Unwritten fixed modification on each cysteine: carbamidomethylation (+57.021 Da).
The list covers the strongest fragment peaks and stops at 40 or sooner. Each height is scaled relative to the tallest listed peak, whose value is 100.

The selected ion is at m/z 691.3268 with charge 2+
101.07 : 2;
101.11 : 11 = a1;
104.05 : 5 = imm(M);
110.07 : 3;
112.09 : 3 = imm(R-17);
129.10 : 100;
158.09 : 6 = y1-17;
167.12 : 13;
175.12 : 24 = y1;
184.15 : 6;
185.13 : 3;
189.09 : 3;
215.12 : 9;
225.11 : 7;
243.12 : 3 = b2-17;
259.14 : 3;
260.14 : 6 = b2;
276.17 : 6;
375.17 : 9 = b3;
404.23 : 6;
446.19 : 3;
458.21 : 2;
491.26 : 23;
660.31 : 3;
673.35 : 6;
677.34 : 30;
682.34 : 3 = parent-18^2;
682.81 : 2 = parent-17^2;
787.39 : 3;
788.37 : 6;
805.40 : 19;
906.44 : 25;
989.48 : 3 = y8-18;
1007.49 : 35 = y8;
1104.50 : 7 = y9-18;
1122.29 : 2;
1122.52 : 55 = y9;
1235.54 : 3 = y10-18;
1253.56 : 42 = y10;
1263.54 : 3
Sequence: KMDGEPYKEER (confidence 90%)
Chemical formula: C58H92N16O21S
Share of listed intensity explained: 43%
Cleavages seen: 4 of 10

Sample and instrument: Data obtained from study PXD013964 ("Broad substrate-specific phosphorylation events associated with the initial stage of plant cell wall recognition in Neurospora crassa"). Sample source (organism): Neurospora crassa. Cleavage enzyme: trypsin. Mass spectrometer used: Q Exactive.